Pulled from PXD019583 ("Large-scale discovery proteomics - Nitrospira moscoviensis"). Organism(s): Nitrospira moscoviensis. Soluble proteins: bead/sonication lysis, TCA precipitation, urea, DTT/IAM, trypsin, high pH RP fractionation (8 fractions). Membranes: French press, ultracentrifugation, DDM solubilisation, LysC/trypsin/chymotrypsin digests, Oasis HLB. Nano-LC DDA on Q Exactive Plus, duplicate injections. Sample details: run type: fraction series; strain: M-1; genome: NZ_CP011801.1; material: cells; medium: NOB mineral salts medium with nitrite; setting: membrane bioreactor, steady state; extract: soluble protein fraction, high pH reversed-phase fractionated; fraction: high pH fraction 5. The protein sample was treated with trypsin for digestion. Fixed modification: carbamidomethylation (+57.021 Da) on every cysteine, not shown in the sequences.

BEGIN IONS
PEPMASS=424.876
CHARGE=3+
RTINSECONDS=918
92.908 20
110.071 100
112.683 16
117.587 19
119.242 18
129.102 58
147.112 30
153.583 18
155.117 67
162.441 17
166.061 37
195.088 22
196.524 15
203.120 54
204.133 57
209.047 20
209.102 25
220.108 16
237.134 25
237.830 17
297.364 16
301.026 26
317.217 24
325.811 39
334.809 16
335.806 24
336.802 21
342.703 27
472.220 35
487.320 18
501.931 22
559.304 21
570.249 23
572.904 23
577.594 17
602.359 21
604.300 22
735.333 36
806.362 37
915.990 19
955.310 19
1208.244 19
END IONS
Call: VMVHAMGTNQGK
Estimated confidence: good, 90%
Backbone bonds with an ion: 5 of 11
Source protein: Uncharacterized protein (NITMOv2_2506, A0A0K2GDK2)
Position in protein: 140-151
Protein's organism: Nitrospira moscoviensis
Measured neutral mass: 1271.606 Da
Peak assignments:
110.07	immonium H
129.10	y1-18
204.13	y2
203.12	a2
735.33	y7
472.22	y9^2
147.11	y1
604.30	y6